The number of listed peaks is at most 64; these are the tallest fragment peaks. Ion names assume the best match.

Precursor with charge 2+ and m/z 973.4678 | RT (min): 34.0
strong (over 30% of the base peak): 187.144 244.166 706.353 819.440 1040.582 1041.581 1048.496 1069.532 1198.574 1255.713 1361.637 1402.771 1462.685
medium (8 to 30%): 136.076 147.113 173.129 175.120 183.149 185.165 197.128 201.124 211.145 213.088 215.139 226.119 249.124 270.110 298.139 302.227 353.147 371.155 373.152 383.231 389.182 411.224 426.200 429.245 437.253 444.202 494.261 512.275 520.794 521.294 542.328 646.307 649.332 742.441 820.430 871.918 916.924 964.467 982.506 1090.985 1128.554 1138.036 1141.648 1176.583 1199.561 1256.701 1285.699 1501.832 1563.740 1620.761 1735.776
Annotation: 175.120 y1, 437.253 y3, 649.332 y5, 706.353 y6, 819.440 y7, 982.506 y8, 1069.532 y9, 1198.574 y10, 1361.637 y11, 1462.685 y12, 1563.740 y13, 1620.761 y14, 1735.776 y15, 916.924 y16(2+), 211.145 b2, 183.149 a2, 964.467 precursor-H2O(2+), 270.110 internal PDG, 371.155 internal PDGT, 136.076 Y immonium
Peptide matches:
* LPDGTTYESYLGPDYVR: 99%
Modifications: none | Monoisotopic mass: 1944.9105 Da | Bond coverage: 14 of 16 | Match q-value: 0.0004

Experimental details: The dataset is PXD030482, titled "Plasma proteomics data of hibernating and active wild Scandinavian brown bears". Sample: Ursus arctos arctos. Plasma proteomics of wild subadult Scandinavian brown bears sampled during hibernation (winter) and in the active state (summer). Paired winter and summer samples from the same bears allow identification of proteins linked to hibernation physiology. The digest was prepared with trypsin. Spectra were acquired by HCD fragmentation; the instrument was Q Exactive HF.